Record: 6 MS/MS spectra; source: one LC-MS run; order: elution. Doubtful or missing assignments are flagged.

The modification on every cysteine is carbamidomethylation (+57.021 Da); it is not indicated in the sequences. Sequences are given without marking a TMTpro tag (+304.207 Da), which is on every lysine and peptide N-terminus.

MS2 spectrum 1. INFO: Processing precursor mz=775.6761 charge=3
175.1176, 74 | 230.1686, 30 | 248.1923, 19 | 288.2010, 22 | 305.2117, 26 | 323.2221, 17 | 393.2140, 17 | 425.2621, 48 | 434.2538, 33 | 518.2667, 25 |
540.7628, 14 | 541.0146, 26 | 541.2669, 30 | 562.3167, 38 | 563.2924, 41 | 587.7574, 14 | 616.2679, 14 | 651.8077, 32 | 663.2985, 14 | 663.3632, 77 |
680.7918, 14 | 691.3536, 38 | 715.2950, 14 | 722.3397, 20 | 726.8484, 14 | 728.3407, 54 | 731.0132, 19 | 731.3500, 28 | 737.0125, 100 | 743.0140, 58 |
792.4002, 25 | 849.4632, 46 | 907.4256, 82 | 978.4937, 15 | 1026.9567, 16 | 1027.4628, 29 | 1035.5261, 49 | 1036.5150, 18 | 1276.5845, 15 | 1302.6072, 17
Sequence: EEQTDTS[+79.9663]DGESVTHHIR
Est. probability: 0.60
Alternatives: EEQTDT[+79.9663]SDGESVTHHIR - 0.40
Explained peaks (best match): {"175.12": "y(1)", "288.20": "y(2)", "305.21": "whole tag", "425.26": "y(3)", "434.25": "b(1)", "518.27": "y(9)++", "562.32": "y(4)", "563.29": "b(2)", "663.36": "y(5)", "691.35": "b(3)", "743.01": "p-H3PO4+++", "792.40": "b(4)", "849.46": "y(7)", "907.43": "b(5)", "1035.53": "y(9)"}

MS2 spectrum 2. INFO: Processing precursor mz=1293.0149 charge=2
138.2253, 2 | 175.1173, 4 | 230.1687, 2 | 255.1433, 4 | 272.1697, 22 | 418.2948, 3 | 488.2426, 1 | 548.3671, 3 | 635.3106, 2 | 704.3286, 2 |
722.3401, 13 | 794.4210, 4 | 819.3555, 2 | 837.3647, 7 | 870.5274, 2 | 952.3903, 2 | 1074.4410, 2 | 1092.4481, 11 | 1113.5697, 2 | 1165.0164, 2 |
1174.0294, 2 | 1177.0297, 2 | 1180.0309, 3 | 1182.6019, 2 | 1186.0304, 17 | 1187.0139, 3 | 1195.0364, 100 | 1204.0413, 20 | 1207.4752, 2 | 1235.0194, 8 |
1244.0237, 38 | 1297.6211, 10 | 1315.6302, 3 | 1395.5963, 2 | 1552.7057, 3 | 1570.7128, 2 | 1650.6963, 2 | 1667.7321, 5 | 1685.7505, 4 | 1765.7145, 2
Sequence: LSSSDRYS[+79.9663]DAS[+79.9663]DDSFSEPR
Est. probability: 0.90
Formula: C94[13C]7H156N26[15N]2O47P2 | Calculated monoisotopic mass: 2584.0328 Da | Cleavages seen: 11 of 18
Explained peaks: {"175.12": "y(1)", "255.14": "y(2)-NH3", "272.17": "y(2)", "418.29": "b(1)", "488.24": "y(4)", "635.31": "y(5)", "704.33": "y(6)-H2O", "722.34": "y(6)", "794.42": "b(5)", "819.36": "y(7)-H2O", "837.36": "y(7)", "952.39": "y(8)", "1092.45": "y(10)-H3PO4", "1113.57": "b(7)", "1182.60": "b(8)-H3PO4", "1207.48": "y(11)-H3PO4", "1244.02": "p-H3PO4++", "1297.62": "b(9)-H3PO4", "1395.60": "b(9)", "1650.70": "b(12)-H3PO4", "1765.71": "b(13)-H3PO4"}

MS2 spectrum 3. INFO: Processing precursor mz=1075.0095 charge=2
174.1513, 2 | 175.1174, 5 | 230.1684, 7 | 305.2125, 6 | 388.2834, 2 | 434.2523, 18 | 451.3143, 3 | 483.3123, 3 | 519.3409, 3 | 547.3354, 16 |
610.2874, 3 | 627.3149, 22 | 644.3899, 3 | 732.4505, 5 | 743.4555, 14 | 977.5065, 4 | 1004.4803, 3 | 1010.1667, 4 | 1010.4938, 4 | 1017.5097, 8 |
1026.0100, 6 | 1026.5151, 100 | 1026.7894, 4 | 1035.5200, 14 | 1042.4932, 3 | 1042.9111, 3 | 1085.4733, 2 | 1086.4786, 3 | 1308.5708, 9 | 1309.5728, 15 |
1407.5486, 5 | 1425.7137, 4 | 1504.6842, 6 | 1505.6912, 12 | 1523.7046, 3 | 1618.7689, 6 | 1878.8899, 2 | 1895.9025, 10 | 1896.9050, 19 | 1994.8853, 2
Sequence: ELPVPGS[+79.9663]AEEEPPSGGGR
Est. probability: 0.90
Formula: C82[13C]7H143N22[15N]2O35P | Calculated monoisotopic mass: 2148.0061 Da | Cleavages seen: 7 of 17
Explained peaks: {"175.12": "y(1)", "305.21": "whole tag", "434.25": "b(1)", "519.34": "a(2)", "547.34": "b(2)", "610.29": "y(7)-NH3", "627.31": "y(7)", "644.39": "b(3)", "743.46": "b(4)", "1026.01": "p-H3PO4++", "1085.47": "y(11)", "1086.48": "y(11) isotope", "1308.57": "y(14)-H3PO4", "1504.68": "b(11)-H2O"}

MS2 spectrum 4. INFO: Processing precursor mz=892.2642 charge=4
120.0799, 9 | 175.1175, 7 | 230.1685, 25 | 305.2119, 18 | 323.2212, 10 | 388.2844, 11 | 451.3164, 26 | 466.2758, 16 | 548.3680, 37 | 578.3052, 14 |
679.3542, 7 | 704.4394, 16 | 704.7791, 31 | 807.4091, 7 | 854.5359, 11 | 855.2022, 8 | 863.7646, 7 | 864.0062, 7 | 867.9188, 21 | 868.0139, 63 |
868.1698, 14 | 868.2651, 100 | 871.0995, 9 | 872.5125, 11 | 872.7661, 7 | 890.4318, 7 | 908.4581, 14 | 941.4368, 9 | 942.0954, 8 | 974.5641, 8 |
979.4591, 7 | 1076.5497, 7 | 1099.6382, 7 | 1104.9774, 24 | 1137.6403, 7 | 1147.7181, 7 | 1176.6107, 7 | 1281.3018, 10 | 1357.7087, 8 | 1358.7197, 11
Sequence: GTDTQTPAVLS[+79.9663]PSKTQATLKPK
Est. probability: 0.75
Alternatives: GTDTQTPAVLSPS[+79.9663]KTQATLKPK - 0.10
Explained peaks (best match): {"305.21": "whole tag", "451.32": "y(1)", "548.37": "y(2)", "578.31": "b(3)", "679.35": "b(4)", "704.44": "y(11)+++", "704.78": "y(11)+++ isotope", "807.41": "b(5)", "908.46": "b(6)", "1076.55": "b(8)", "1357.71": "b(11)-H3PO4", "1358.72": "b(11)-H3PO4 isotope"}

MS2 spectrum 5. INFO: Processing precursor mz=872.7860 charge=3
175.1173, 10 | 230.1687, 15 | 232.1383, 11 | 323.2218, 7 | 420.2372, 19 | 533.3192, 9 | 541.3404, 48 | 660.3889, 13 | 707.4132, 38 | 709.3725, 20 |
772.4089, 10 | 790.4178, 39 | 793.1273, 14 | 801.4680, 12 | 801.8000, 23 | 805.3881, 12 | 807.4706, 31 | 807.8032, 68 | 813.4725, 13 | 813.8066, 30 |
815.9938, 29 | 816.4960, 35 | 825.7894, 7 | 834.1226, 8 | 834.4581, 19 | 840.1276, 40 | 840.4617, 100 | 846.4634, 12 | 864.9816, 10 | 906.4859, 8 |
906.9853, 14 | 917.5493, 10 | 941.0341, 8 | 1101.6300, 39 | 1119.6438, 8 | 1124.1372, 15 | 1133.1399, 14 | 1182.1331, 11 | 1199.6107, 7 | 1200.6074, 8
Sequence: DLSTS[+79.9663]PKPSPIPS[+79.9663]PVLGR
Est. probability: 0.60
Alternatives: DLS[+79.9663]TSPKPSPIPS[+79.9663]PVLGR - 0.35
Explained peaks (best match): {"175.12": "y(1)", "232.14": "y(2)", "420.24": "b(1)", "533.32": "b(2)", "541.34": "y(5)", "660.39": "b(7)-H3PO4++", "707.41": "y(7)-H3PO4", "709.37": "b(7)++", "790.42": "b(5)-H3PO4", "805.39": "y(7)", "815.99": "y(13)-H3PO4++", "816.50": "y(13)-H3PO4++ isotope", "840.13": "p-H3PO4+++", "840.46": "p-H3PO4+++ isotope", "864.98": "y(13)++", "906.49": "b(11)++", "906.99": "b(11)++ isotope", "917.55": "y(9)-H3PO4", "1101.63": "y(11)-H3PO4", "1199.61": "y(11)", "1200.61": "y(11) isotope"}

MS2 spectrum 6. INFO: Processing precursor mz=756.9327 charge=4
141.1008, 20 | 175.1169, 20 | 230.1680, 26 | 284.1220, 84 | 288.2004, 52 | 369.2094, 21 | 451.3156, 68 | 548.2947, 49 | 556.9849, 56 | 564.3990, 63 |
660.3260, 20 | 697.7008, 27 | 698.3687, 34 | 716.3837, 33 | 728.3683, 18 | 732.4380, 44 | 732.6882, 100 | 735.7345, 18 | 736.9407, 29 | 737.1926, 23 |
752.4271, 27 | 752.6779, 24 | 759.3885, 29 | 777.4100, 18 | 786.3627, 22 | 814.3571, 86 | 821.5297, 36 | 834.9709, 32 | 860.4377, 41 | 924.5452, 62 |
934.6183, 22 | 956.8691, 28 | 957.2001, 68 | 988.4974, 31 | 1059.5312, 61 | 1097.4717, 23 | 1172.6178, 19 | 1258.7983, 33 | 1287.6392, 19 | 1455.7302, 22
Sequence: AYELEKRTS[+79.9663]PQVLGSILK
Est. probability: 0.75
Alternatives: AY[+79.9663]ELEKRTSPQVLGSILK - 0.10; AYELEKRT[+79.9663]SPQVLGSILK - 0.05
Explained peaks (best match): {"451.32": "y(1)", "564.40": "y(2)", "697.70": "b(12)+++", "732.44": "p-H3PO4++++", "732.69": "p-H3PO4++++ isotope", "752.43": "p-H2O++++", "752.68": "p-NH3++++", "821.53": "y(5)", "834.97": "b(9)-H3PO4++", "934.62": "y(6)", "1258.80": "y(9)"}

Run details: The study's record names Homo sapiens and Bos taurus. Sample conditions: strain: Expi293; material: cell line tryptic peptides; treatment: pooled quench conditions; extract: phosphopeptide enriched (Zr IMAC); pooled channels: Tris, hydroxylamine, methylamine quench. Digestion enzyme: trypsin. Which instrument and fragmentation? Orbitrap Ascend and HCD.